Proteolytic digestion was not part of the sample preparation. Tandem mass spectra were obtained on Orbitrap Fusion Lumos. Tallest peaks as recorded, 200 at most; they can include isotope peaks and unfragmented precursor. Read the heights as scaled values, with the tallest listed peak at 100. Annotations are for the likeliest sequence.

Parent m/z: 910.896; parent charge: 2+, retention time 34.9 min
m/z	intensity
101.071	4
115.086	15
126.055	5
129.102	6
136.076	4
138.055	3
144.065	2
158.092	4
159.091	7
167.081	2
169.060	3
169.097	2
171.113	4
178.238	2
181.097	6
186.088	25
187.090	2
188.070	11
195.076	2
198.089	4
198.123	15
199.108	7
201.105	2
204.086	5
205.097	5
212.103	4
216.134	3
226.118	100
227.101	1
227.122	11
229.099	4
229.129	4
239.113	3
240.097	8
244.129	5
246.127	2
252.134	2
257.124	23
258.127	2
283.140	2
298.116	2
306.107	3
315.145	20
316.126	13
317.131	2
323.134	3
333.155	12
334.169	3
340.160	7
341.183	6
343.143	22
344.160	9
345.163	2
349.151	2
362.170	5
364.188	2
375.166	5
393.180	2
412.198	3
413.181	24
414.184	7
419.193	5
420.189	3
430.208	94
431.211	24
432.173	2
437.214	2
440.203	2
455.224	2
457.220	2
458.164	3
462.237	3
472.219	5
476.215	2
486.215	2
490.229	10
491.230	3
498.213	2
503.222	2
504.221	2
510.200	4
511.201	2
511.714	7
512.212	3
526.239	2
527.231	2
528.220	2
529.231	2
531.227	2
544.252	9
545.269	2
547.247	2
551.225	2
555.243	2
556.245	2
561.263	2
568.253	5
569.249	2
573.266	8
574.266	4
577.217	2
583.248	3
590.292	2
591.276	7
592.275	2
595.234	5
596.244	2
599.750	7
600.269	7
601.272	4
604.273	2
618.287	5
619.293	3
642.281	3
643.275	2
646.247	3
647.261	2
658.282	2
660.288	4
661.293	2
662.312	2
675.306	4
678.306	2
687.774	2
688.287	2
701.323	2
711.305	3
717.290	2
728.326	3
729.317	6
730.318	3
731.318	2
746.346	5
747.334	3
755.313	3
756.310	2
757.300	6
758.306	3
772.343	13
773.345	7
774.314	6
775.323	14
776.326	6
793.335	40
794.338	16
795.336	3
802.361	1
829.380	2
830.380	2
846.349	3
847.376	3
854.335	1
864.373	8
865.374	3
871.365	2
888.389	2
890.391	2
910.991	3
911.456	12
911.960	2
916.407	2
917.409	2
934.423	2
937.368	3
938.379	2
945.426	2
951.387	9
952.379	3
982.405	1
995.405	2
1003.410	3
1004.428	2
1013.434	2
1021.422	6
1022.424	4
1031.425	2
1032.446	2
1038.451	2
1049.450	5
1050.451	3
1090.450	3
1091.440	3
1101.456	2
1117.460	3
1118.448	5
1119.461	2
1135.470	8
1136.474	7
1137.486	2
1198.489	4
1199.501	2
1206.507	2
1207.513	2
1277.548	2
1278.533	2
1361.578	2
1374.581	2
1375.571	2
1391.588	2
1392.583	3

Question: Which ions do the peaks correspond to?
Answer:
y3+ 430.208
b2+ 186.088
y3+ isotope 431.211
y3-NH3+ 413.181
b3+ 257.124
int. PMN 343.143
y2-H2O+ 315.145
y2-NH3+ 316.126
y6+ 772.343
y2+ 333.155
int. PTYGA 490.229
y4+ 544.252
int. PTY-H2O 344.160
b3-NH3+ 240.097
int. NPQ 340.160
int. PTYGAT 591.276
y6+ isotope 773.345
imm(W) 159.091
y3-NH3+ isotope 414.184
b8-NH3+ 729.317
int. AAPT 341.183
int. PTYG 419.193
b8+ 746.346
b6+ 618.287
int. PTY 362.170
y1+ 205.097
int. PMNPQ 568.253
b11+ 1049.450
a2+ 158.092
a3+ 229.129
imm(Y) 136.076
imm(Q) 101.071
b7+ 675.306
b11+ isotope 1050.451
b14+ isotope 1392.583
int. PTYGA isotope 491.230
b2-NH3+ 169.060
b3-H2O+ 239.113
y3-H2O+ 412.198
b8-NH3+ isotope 730.318
b6+ isotope 619.293
y6-NH3+ 755.313
y2-NH3+ isotope 317.131
int. PTYGAT isotope 592.275
b7-NH3+ 658.282
b14+ 1391.588
y6-NH3+ isotope 756.310
b5+ 455.224
b2+ isotope 187.090
b3+ isotope 258.127
a6+ 590.292
b10-H2O+ isotope 917.409
b13+ 1277.548
b9-H2O+ isotope 830.380
b5-H2O+ 437.214
y4-H2O+ 526.239
b10+ 934.423
b10-H2O+ 916.407
b8-NH3+ 2nd isotope 731.318
b9-H2O+ 829.380
int. PTY-H2O isotope 345.163

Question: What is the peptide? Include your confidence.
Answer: NAAPTYGATSDPMNPQW
Confidence: 99%

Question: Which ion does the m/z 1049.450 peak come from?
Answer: That's b11+ at m/z 1049.450, in other words the first 11 residues (NAAPTYGATSD), charge 1+.